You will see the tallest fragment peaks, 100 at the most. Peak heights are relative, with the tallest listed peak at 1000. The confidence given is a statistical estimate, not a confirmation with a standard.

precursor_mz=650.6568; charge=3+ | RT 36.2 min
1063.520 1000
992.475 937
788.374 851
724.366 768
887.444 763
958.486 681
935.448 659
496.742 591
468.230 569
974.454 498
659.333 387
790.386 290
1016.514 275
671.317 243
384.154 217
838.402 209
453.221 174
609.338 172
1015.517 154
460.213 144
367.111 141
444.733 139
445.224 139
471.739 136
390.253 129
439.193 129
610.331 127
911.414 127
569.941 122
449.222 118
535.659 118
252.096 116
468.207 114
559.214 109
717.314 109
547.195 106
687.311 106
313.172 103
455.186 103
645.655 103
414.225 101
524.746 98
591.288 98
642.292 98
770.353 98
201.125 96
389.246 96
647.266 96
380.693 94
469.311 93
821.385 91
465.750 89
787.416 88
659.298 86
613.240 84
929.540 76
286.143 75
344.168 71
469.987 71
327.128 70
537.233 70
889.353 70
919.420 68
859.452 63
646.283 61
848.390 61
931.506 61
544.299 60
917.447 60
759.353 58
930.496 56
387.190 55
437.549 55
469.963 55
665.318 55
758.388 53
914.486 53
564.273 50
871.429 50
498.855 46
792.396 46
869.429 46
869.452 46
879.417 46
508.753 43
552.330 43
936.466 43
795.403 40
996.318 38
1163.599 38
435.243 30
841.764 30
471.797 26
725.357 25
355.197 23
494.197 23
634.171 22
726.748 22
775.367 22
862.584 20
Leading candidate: KLDSTNEVAGPNDGYTLR
How sure: 0.99
PTMs: none
Chemical formula: C82H132N24O31
Bonds covered: 9 of 17
Taxon: Flavobacterium johnsoniae
Order not fixed by the main ion series: K1-N6, G14-Y15, T16-R18
Fragment assignments: 389.246 is y3, 609.338 is y5, 724.366 is y6, 838.402 is y7, 935.448 is y8, 468.230 is y8^2+, 992.475 is y9, 496.742 is y9^2+, 1063.520 is y10, 659.333 is b6, 788.374 is b7, 887.444 is b8, 958.486 is b9, 1015.517 is b10, 671.317 is b13^2+, 821.385 is y7-NH3, 917.447 is y8-H2O, 974.454 is y9-H2O, 770.353 is b7-H2O, 869.429 is b8-H2O, 879.417 is b17-H2O^2+, 859.452 is a8, 327.128 is int PND

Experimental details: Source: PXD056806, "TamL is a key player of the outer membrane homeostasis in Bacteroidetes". Derived from Flavobacterium johnsoniae. Outer membrane or OMV proteins digested by FASP with trypsin; nanoLC (C18 Aurora 25 cm, 60 min gradient) on timsTOF Pro with DDA-PASEF. Digested with trypsin. Mass spectrometer: timsTOF Pro.